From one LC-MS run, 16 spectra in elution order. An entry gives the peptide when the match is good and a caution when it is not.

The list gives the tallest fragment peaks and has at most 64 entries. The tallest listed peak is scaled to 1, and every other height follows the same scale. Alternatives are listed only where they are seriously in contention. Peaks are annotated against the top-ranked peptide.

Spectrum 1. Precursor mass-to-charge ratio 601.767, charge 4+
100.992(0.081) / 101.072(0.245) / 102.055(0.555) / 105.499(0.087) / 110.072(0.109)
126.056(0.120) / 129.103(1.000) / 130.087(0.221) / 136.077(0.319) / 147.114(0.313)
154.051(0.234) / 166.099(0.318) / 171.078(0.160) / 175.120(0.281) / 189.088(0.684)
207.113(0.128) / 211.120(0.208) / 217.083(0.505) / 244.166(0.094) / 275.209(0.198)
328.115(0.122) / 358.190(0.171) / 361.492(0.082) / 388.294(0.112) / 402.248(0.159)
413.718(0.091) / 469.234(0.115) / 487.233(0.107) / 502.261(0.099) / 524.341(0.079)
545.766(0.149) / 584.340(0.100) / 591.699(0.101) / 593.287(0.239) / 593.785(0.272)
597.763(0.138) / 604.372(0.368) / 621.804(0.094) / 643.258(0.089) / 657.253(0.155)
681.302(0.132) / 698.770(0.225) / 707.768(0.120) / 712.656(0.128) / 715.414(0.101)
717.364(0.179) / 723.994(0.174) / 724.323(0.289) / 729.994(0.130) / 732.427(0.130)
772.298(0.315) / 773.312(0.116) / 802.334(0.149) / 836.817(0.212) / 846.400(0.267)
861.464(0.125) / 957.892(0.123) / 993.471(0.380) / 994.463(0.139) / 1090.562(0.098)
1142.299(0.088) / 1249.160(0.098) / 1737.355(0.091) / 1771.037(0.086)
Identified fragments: y1 +K 147.114, y2 +K 275.209, y3 +I 388.294, y5 +SE 604.372, y6 +Q 732.427, y7 +E 861.464, y18(3+) 729.994, b2 +SE 217.083, b11(2+) 657.253, b12(2+) +T 707.768, b13(2+) +E 772.298, b14(2+) +E 836.817, y1-H2O 129.103, y1-NH3 130.087, y6-NH3 715.414, b3-H2O 328.115, b10-H2O(2+) 591.699, b12-H2O(2+) 698.770, a2 189.088, imm(Q) 101.072, imm(E) 102.055
Candidate: SEESKENNEDLTEEQSEIKK plus a calcium ion in place of two protons (+37.947 Da), site not determined
Estimated probability: 40%

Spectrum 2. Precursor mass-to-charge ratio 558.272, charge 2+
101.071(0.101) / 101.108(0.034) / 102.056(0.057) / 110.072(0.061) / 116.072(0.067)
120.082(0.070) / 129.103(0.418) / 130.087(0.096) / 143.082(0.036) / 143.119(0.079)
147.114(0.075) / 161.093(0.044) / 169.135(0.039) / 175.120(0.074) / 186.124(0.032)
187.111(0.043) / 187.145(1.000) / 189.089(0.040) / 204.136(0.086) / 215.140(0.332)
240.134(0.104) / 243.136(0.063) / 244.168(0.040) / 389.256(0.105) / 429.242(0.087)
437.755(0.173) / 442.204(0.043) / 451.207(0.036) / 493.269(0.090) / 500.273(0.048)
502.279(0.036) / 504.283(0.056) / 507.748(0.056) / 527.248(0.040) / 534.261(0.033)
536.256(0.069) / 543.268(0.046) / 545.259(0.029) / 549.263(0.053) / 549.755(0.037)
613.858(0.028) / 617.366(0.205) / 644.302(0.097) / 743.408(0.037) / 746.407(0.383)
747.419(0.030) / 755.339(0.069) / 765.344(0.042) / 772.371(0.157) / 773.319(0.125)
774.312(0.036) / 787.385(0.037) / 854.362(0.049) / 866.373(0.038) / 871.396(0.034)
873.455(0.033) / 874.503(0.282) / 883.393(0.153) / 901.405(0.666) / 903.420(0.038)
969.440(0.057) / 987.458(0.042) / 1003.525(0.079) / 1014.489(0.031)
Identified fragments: no ion series assigned
Candidate: no reliable match

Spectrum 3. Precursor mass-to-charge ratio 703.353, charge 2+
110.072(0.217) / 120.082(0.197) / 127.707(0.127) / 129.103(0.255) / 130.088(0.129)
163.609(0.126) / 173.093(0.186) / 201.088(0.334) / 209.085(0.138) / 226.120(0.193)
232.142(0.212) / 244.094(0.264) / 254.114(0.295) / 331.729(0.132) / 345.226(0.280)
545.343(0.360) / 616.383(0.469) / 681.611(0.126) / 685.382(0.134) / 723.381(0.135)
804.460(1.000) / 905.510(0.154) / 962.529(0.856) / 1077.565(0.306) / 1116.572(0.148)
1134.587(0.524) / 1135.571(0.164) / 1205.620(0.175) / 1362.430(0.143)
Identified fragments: y2 +GR 232.142, y3 +L 345.226, y5 +TV 545.343, y6 +A 616.383, y8 +TS 804.460, y9 +T 905.510, y10 +G 962.529, y11 +D 1077.565, y12 +G 1134.587, y13 +A 1205.620, b2 +EA 201.088, y12-H2O 1116.572, b3-H2O 254.114, a2 173.093, int(AGD) 244.094
Candidate: EAAGDGTTSATVLGR
Estimated probability: 99%
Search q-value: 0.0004; Species: Saccharomyces cerevisiae

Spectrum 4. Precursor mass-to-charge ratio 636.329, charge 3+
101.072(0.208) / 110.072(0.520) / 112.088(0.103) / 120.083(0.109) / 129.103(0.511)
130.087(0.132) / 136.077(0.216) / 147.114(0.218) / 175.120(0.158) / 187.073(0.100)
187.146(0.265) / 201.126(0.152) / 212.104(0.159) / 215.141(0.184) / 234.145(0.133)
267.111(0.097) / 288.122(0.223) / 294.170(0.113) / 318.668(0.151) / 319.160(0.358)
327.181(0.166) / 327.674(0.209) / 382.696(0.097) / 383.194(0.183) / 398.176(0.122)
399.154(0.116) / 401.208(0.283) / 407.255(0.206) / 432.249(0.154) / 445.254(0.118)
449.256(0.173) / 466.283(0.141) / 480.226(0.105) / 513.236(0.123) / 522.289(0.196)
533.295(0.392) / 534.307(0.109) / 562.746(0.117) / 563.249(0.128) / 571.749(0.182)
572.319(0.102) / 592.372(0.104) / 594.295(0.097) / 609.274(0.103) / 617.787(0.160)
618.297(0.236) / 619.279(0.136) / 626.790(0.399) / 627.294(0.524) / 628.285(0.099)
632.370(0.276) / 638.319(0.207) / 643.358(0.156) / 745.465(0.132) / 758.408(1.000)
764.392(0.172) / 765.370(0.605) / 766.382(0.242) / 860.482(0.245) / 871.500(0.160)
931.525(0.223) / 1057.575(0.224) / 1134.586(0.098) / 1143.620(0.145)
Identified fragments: y1 +K 147.114, y3 +GD 319.160, y4 +I 432.249, y5 +T 533.295, y6 +V 632.370, y7 +I 745.465, y8 +D 860.482, y9 +A 931.525, y11 +PN(+0.98) 1143.620, b2 +RH 294.170, b3 +L 407.255, b5(2+) +ND 318.668, b6 +Q 764.392, b6(2+) 382.696, b11(2+) 638.319, y1-H2O 129.103, y1-NH3 130.087, b8-NH3(2+) 480.226, int(PN(+0.98)AD) 399.154, imm(Q) 101.072, imm(H) 110.072, imm(R-NH3) 112.088
Candidate: RHLNDQPN(+0.98)ADIVTIGDK
Estimated probability: 65%
Alternatives: RHLN(+0.98)DQPNADIVTIGDK (prob. 25%); RHLNDQ(+0.98)PNADIVTIGDK (prob. 5%)
Species: Saccharomyces cerevisiae

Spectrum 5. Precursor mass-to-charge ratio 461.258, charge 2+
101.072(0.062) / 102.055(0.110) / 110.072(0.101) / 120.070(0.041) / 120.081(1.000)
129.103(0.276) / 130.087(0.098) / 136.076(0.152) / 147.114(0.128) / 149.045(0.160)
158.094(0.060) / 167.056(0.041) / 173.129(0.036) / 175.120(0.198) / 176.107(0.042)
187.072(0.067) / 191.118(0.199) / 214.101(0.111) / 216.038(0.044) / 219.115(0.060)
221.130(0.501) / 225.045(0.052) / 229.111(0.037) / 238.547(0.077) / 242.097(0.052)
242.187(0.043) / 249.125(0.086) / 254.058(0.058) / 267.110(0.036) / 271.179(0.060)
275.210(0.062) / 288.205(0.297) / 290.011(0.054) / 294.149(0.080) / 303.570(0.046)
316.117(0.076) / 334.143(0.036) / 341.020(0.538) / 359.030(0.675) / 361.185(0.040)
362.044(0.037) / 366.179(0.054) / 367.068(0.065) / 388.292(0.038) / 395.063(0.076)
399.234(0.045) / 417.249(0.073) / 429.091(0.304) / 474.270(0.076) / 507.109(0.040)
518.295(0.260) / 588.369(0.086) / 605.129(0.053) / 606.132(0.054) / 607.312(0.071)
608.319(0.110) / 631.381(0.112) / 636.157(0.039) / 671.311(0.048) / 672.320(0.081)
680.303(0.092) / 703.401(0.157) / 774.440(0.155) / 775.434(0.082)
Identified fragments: y1 +K 147.114, y2 +K 275.210, y3 +L 388.292, y5 +AE 588.369, y6 +D 703.401, y7 +A 774.440, b2 +FA 219.115, b3 +D 334.143, y1-H2O 129.103, y1-NH3 130.087, a2 191.118, int(DAE) 316.117, imm(E) 102.055, imm(F) 120.081
Candidate: FADAELKK
Estimated probability: 80%

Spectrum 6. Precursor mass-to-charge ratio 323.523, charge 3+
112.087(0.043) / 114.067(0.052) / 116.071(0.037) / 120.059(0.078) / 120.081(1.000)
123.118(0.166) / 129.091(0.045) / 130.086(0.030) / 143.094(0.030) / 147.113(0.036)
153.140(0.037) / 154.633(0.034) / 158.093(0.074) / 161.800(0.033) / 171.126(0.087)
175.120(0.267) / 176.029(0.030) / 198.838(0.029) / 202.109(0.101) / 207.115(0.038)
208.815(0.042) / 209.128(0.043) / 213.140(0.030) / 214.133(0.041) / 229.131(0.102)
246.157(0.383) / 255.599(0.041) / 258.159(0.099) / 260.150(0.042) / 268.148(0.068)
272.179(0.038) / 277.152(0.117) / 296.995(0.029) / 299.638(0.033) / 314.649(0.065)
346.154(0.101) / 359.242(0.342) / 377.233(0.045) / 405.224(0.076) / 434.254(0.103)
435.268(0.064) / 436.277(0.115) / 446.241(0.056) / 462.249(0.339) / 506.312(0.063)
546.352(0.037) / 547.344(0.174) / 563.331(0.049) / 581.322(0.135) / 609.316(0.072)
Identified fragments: y1 +R 175.120, y2 +A 246.157, y3 +L 359.242, y4 +F 506.312, y5 +G 563.331, b2 +RT 258.159, b3 +F 405.224, b4 +G 462.249, b5 +F 609.316, y1-NH3 158.093, y2-NH3 229.131, a3 377.233, a4 434.254, a5 581.322, imm(R-NH3) 112.087, imm(F) 120.081
Candidate: RTFGFLAR isolated at M+1
Estimated probability: 99%
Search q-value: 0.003; Species: Saccharomyces cerevisiae

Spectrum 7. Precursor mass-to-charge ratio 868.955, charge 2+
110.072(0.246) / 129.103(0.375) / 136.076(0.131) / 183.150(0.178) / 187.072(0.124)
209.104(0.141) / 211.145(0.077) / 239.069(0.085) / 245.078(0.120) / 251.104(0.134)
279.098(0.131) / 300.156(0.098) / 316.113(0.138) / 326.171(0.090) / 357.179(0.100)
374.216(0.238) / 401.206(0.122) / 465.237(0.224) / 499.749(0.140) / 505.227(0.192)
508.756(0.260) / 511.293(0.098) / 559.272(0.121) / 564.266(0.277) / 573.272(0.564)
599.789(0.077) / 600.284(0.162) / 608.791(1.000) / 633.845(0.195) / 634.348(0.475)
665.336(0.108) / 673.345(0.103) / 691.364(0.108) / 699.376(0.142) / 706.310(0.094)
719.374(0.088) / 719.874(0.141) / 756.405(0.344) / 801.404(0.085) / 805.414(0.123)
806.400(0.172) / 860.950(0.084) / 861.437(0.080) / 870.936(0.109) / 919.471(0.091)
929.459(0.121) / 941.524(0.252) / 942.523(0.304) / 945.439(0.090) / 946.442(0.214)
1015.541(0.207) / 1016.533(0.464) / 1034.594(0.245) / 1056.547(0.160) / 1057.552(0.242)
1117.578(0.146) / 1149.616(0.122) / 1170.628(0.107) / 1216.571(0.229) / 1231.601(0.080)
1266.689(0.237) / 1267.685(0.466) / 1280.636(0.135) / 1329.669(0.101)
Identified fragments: y4 374.216, y7 +PID 699.376, y8 +G 756.405, y10 +GK 941.524, y11 +D 1056.547, y13 +PI 1266.689, y13(2+) 633.845, y15(2+) +GN 719.374, b2 +DA 187.072, b3 +L 300.156, b4 +G 357.179, b12-H2O 1117.578, b14-H2O(2+) 673.345, y15(2+) isotope 719.874
Candidate: DALGNPIDGKGPIDAAGR
Estimated probability: 99%
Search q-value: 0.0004; Species: Saccharomyces cerevisiae

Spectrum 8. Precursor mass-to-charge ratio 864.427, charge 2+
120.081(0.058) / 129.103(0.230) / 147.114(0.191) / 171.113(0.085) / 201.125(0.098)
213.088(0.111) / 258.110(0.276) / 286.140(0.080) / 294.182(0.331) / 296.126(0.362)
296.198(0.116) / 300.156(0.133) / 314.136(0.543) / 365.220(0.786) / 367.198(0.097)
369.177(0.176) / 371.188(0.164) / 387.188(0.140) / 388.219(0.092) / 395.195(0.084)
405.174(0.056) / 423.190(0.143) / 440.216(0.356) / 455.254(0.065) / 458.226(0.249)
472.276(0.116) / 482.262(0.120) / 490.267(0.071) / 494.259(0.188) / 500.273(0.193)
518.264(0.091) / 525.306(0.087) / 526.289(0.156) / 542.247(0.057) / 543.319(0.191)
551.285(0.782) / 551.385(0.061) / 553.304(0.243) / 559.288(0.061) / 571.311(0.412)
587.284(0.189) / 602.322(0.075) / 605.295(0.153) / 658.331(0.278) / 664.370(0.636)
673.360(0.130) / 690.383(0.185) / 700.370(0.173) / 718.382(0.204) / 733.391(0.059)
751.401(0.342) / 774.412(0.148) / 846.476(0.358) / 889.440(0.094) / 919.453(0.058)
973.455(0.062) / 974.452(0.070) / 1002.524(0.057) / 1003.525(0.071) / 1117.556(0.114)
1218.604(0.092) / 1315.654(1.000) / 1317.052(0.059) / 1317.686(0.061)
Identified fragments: y1 +K 147.114, y4 +SKY 525.306, y9 1117.556, y9(2+) 559.288, y10 +T 1218.604, b2 +LS 201.125, b9 973.455, y1-H2O 129.103, imm(F) 120.081, b9 isotope 974.452
Candidate: LSGNHTFDTTQSKYK isolated at M+1
Estimated probability: 65%

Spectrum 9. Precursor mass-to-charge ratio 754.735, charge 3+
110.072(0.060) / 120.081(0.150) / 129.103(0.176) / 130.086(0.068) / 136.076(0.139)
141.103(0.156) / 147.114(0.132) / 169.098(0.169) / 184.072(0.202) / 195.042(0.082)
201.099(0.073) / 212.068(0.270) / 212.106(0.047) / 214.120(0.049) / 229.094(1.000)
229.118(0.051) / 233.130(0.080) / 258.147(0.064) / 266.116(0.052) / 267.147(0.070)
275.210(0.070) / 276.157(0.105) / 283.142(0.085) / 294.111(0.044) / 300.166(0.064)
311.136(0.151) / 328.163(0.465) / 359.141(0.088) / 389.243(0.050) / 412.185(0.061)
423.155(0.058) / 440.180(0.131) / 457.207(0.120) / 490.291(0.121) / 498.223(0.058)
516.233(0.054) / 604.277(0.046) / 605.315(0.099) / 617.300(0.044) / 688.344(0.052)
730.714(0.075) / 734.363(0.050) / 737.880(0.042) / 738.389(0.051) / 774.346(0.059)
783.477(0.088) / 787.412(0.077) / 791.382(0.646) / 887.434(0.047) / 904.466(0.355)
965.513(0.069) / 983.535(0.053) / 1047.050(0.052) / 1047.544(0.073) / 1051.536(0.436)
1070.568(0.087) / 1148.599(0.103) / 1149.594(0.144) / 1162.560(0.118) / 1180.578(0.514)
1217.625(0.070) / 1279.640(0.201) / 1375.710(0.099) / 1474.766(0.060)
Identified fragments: y1 +K 147.114, y2 +K 275.210, y9 983.535, y10 +S 1070.568, y11 +F 1217.625, y13 +SA 1375.710, y14 +V 1474.766, y14(2+) 737.880, y19(2+) 965.513, y20(2+) +Y 1047.050, y21(3+) +P 730.714, b2 +AP 169.098, b7 688.344, b8 +V 787.412, y1-H2O 129.103, y1-NH3 130.086, a2 141.103, imm(H) 110.072, imm(F) 120.081, imm(Y) 136.076, y20(2+) isotope 1047.544
Candidate: APYGGELVVSAFSGSHQDAIKK isolated at M+1
Estimated probability: 90%
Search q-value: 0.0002; Species: Saccharomyces cerevisiae

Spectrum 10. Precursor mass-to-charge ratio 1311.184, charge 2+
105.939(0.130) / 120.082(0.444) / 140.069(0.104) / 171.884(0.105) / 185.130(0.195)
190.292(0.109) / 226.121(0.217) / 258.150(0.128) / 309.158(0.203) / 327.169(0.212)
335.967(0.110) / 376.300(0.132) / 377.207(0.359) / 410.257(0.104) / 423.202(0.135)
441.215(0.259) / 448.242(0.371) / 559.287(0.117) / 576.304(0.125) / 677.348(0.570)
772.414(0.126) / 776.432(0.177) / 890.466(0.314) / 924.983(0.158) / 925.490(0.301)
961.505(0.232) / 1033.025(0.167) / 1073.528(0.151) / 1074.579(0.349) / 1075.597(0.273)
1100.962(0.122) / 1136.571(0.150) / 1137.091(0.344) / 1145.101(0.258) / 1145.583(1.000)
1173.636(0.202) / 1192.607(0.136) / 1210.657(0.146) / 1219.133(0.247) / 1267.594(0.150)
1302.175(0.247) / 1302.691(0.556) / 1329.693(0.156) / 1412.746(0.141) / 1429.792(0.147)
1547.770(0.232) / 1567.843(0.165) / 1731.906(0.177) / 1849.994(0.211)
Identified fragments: y3 +TEK 377.207, y4 +A 448.242, y5 +Q 576.304, y6 +T 677.348, y7 +V 776.432, y8 +N 890.466, y9 +A 961.505, y10 +L 1074.579, y11 +V 1173.636, y12 +Q(+0.98) 1302.691, y14 +HQ 1567.843, y17(2+) +PAN 925.490, y19(2+) +TN 1033.025, y21(2+) +PQ 1145.583, y22(2+) +F 1219.133, b2 +AL 185.130, b7 772.414, b14 1547.770, b16 +LA 1731.906, y2-H2O 258.150, y5-NH3 559.287, y13-H2O 1412.746, y21-H2O(2+) 1136.571, y21-NH3(2+) 1137.091, precursor-H2O(2+) 1302.175, int(PQ) 226.121, int(PQT-H2O) 309.158, int(PQT) 327.169, int(PQTN) 441.215, imm(F) 120.082
Candidate: ALFPQTNPANHQQ(+0.98)VLANVTQATEK
Estimated probability: 45%
Alternatives: ALFPQTNPAN(+0.98)HQQVLANVTQATEK (prob. 35%); ALFPQTNPANHQ(+0.98)QVLANVTQATEK (prob. 5%)
Species: Saccharomyces cerevisiae

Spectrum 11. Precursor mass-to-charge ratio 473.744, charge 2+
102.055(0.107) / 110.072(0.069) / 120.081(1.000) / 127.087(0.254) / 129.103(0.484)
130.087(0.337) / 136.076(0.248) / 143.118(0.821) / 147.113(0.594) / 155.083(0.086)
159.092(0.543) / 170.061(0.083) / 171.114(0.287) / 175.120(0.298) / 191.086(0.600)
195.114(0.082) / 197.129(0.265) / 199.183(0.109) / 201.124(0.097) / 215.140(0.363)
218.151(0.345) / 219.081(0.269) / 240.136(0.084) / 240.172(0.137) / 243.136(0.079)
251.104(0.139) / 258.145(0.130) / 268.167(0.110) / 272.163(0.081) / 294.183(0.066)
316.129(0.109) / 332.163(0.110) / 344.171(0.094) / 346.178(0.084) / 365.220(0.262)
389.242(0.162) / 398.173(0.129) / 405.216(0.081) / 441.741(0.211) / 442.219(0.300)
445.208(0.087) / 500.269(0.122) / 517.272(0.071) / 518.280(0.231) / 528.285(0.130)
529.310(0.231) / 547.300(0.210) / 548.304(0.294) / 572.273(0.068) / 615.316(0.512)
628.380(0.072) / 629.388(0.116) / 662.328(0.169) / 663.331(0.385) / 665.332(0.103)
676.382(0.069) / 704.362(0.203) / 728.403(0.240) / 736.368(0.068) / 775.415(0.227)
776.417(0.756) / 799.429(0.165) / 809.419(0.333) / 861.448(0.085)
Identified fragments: y1 +K 147.113, y2 +A 218.151, y3 +F 365.220, y4 +Y 528.285, y5 +S 615.316, y6 +L 728.403, b2 +M(+15.99)A 219.081, b3 +L 332.163, y1-H2O 129.103, y1-NH3 130.087, y2-NH3 201.124, b2-CH4SO 155.083, b3-CH4SO 268.167, b6-CH4SO 665.332, b7-CH4SO 736.368, a2 191.086, precursor-CH4SO(2+) 441.741, int(ALS) 272.163, int(SYF) 398.173, imm(F) 120.081, imm(Y) 136.076
Candidate: M(+15.99)ALSYFAK
Estimated probability: 99%
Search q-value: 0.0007; Species: Saccharomyces cerevisiae

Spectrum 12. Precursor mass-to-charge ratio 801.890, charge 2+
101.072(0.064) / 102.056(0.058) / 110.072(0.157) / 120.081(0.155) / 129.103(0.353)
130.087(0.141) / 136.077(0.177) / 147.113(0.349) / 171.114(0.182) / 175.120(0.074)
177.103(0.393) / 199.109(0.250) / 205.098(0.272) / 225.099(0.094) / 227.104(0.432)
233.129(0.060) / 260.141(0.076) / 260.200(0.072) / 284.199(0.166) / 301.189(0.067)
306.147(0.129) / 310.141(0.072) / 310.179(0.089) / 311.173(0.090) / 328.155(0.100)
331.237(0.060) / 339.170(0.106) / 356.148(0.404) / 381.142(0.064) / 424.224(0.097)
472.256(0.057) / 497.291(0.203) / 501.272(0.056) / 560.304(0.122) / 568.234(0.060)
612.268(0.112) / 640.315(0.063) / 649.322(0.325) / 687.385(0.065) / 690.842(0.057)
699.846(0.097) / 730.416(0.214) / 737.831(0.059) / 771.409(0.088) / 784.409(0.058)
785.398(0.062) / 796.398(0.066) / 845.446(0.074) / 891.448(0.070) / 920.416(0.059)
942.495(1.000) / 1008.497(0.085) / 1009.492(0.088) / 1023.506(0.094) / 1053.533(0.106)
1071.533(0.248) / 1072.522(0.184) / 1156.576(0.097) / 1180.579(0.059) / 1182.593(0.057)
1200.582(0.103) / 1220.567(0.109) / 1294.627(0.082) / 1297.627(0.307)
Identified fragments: y1 +K 147.113, y2 +L 260.200, y3 +A 331.237, y5 +NN(+0.98) 560.304, y7 +GL 730.416, y8 +D 845.446, y9 +P 942.495, y10 +E 1071.533, y11 +E 1200.582, y12 +P 1297.627, y12(2+) 649.322, y13(2+) +T 699.846, b2 +GF 205.098, b3 +T 306.147, y1-H2O 129.103, y1-NH3 130.087, y10-H2O 1053.533, y11-H2O 1182.593, y12-H2O(2+) 640.315, y13-H2O(2+) 690.842, a2 177.103, int(GL) 171.114, int(TP) 199.109, int(PE) 227.104, int(PEE) 356.148, int(PDGLNN(+0.98)) 612.268, imm(E) 102.056, imm(F) 120.081
Candidate: GFTPEEPDGLNN(+0.98)ALK
Estimated probability: 65%
Alternatives: GFTPEEPDGLN(+0.98)NALK (prob. 30%)
Species: Saccharomyces cerevisiae

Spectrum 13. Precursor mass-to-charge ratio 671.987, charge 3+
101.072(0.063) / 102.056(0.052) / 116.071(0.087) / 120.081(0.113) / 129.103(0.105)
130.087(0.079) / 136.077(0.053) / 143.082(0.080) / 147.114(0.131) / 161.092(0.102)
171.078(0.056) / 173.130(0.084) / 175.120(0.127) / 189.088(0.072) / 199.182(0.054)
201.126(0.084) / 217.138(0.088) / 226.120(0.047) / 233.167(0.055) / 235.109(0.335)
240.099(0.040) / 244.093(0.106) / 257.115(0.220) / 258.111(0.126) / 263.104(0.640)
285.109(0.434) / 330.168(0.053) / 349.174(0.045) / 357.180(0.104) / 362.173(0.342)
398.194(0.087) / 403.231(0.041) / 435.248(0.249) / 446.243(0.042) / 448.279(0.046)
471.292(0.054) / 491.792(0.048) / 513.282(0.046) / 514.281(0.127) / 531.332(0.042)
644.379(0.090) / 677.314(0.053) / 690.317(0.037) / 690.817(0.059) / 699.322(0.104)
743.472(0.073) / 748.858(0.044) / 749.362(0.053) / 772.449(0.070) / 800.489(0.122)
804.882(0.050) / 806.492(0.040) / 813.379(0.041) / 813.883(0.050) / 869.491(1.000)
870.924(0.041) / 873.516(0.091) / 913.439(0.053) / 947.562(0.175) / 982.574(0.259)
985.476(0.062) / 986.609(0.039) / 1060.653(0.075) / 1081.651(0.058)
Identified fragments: y1 +K 147.114, y13(2+) 699.322, y14(2+) +V 748.858, y15(2+) +E 813.379, y17(2+) +SI 913.439, b2 +ST 189.088, y1-H2O 129.103, y1-NH3 130.087, y13-H2O(2+) 690.317, b2-H2O 171.078, b3-H2O 258.111, a2 161.092, imm(E) 102.056, y13-H2O(2+) isotope 690.817, y14(2+) isotope 749.362, y15(2+) isotope 813.883
Candidate: STSIEVPPMAESLTEGSLK + a calcium ion in place of two protons (+37.947 Da) (site open)
Estimated probability: 40%

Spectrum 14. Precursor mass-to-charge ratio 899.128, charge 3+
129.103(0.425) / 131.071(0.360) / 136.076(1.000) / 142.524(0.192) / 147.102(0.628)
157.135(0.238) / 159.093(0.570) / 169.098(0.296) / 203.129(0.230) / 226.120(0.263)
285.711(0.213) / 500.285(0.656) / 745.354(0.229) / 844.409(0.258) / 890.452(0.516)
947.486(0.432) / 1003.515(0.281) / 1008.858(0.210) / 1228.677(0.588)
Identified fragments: y4 500.285, y8 947.486, y11 +PAI 1228.677, b9 1003.515, y1-H2O 129.103, int(PA) 169.098, int(PQ) 226.120, imm(Y) 136.076, imm(W) 159.093
Candidate: KTGVM(+15.99)DIELWNYPAIGYNLPQQK isolated at M+1
Estimated probability: 50%
Alternatives: KTGVM(+15.99)DIELWN(+0.98)YPAIGYNLPQQK (prob. 5%)

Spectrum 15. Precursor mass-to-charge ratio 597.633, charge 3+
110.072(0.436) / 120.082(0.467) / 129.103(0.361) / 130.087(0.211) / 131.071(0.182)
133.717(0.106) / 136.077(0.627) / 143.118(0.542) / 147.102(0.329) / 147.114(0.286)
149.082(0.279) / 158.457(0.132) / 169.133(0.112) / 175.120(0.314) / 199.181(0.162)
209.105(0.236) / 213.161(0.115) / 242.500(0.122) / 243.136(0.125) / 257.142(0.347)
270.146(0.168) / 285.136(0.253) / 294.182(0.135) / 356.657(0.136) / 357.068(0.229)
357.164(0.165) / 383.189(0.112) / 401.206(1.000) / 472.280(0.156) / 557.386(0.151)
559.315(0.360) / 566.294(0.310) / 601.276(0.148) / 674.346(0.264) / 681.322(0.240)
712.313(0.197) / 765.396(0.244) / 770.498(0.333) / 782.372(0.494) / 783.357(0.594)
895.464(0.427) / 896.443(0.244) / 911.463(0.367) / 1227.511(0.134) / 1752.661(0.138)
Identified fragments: y1 +R 175.120, y4 +YLD 566.294, y5 +D 681.322, y6 +T 782.372, y7 +L 895.464, b2 +AH 209.105, b6 712.313, b6(2+) 356.657, b7 +A 783.357, b8 +L 896.443, imm(H) 110.072, imm(Y) 136.077
Candidate: AHPDYQALLTDYLDR
Estimated probability: 99%
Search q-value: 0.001; Species: Saccharomyces cerevisiae

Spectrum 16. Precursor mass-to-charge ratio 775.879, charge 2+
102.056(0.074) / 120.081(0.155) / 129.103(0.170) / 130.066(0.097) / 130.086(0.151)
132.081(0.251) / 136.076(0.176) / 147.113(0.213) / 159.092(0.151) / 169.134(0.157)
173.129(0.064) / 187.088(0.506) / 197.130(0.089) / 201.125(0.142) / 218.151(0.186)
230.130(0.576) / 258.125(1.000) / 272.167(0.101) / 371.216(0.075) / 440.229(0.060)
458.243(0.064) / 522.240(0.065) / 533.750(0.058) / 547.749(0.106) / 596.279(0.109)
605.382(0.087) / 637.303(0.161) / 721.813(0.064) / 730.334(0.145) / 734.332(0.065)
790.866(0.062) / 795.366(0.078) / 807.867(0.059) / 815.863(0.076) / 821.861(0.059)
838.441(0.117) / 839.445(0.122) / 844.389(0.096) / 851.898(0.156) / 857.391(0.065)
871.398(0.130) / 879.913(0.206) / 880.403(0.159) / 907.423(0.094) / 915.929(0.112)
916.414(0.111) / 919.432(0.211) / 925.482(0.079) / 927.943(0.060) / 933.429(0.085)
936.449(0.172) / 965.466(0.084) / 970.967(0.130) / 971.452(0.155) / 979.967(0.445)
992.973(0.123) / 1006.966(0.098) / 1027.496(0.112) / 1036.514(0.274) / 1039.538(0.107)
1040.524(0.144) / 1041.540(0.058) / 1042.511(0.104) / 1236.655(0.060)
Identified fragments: y1 +K 147.113, y2 +A 218.151, y7 838.441, y8 +S 925.482, y9 +N 1039.538, y1-H2O 129.103, y1-NH3 130.086, y2-NH3 201.125, a1 102.056, imm(F) 120.081, imm(Y) 136.076, y7 isotope 839.445
Candidate: EGEPVNSPNYFVAK
Estimated probability: 75%

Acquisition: Species of origin: Saccharomyces cerevisiae. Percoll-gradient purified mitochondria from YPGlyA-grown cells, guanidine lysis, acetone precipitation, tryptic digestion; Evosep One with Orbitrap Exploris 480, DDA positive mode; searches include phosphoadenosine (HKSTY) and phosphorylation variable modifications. Conditions of this sample: material: mitochondria; genotype: fmp40 deletion; method: Orbitrap Exploris 480, DDA positive mode. Digest: trypsin. MS/MS fragmentation: HCD.